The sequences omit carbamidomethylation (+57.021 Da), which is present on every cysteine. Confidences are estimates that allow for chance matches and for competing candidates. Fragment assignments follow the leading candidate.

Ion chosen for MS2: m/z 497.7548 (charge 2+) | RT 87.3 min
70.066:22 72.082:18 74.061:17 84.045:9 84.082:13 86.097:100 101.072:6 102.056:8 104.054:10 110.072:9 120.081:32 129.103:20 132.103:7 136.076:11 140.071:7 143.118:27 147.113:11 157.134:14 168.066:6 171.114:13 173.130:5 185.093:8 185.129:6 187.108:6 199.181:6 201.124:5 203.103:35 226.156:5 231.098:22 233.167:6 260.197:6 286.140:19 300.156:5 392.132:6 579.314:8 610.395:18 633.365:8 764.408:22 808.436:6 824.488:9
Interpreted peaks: y1 +K at 147.113; y2 +L at 260.197; y5 +MEL at 633.365; y6 +M at 764.408; b2 +TE at 231.098; y1-H2O at 129.103; a1 at 74.061; a2 at 203.103; int(EMM) at 392.132; imm(E-H2O) at 84.045; imm(K-NH3) at 84.082; imm(L/I) at 86.097; imm(E) at 102.056; imm(M) at 104.054
Best candidate: TEMMELLK [near certain, 99%]
Modifications: none
Elemental formula: C42H75N9O14S2
Theoretical neutral mass: 993.4875 Da
Precursor error: +7.6 ppm
Explained intensity: 50%
Protein match: EF-hand domain-containing protein (NEMVEDRAFT_v1g74684, A7RJ74)
Location: 19-26
Precursor neutral mass: 993.495 Da
Order taken from the database: T1-E2, M4-L6

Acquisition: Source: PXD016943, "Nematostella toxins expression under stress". This one is from Nematostella vectensis. The study asks how abiotic stress affects venom (toxin) production in the sea anemone Nematostella vectensis from populations along a latitudinal cline. For proteomics, female polyps from a Massachusetts and a North Carolina population were exposed to a combined stress (heat, salinity, UV) or kept at control conditions, and their proteomes were compared by label-free quantification, with control and stress samples run in pairs and technical triplicates. The sample: material: whole polyps (3 females pooled); strain: North Carolina population; treatment: control (20 °C, normal conditions). Protease for the digest: trypsin. Note that the data were acquired on Q Exactive with HCD fragmentation.